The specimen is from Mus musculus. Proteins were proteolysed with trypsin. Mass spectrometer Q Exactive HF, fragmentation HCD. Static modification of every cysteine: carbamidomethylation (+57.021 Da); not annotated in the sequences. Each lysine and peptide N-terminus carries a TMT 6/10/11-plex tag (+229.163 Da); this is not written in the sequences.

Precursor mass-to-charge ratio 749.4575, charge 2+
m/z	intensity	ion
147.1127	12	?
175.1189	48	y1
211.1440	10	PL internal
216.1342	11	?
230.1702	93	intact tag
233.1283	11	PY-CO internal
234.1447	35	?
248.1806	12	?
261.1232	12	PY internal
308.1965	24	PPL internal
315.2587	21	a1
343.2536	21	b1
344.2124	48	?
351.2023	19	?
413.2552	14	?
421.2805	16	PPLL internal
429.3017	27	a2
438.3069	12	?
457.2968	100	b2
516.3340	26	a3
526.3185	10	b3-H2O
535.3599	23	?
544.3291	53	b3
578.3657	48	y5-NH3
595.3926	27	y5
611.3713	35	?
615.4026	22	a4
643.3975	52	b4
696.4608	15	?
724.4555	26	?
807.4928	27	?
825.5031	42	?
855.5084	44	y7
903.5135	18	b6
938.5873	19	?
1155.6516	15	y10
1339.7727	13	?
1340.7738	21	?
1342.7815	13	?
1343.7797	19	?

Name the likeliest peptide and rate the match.
LNSVPYPPLLR (prob. 99%)

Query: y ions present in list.
y1, y5, y7 and y10.

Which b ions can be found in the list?
b1, b2, b3, b4 and b6.

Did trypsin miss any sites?
None were missed.

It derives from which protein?
Small ribosomal subunit protein mS34 (Mrps34, Q9JIK9), residues 161 to 171.